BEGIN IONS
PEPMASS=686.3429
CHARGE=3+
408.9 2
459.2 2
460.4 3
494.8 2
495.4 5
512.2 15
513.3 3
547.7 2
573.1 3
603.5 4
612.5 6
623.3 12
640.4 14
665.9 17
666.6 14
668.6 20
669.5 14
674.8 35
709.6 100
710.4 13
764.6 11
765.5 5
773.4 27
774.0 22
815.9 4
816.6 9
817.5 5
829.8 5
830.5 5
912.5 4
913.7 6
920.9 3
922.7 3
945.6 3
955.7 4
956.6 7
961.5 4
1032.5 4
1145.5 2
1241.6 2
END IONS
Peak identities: 709.6 y13(2+), 773.4 y15(2+), 665.9 y12(2+), 512.2 b5, 640.4 b7, 623.3 b7-NH3, 764.6 y15-H2O(2+), 816.6 y7, 913.7 y18-H2O(2+), 817.5 y7 13C, 829.8 y16(2+), 495.4 b5-NH3, 1032.5 y9, 945.6 y8, 922.7 y18(2+), 460.4 y4, 1241.6 b13
Possible identities:
* VNANIGASPNSSEINEELAK 0.90
Chemical formula: C85H141N25O34
Mass error: -0.2 ppm
Bond coverage: 9 of 19
Protein match: Phosphomethylpyrimidine synthase (thiC, B1XIG4)
Observed mass: 2056.007 Da

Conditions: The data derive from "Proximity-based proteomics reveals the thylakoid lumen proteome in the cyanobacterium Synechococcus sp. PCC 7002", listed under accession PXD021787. Species in the dataset: Synechococcus sp. and Picosynechococcus sp. PCC 7002. Recorded for this sample: strain: PCC 7002; material: cells; medium: A+ medium, 37 °C, continuous light; treatment: biotin-phenol 2.5 mM 30 min then H2O2 10 mM 1 min (APEX2 labelling); extract: streptavidin enrichment of biotinylated proteins, on-bead trypsin digest. The sample was digested using trypsin. Spectra from Q Exactive HF-X. Fragment tolerance: 0.5 m/z.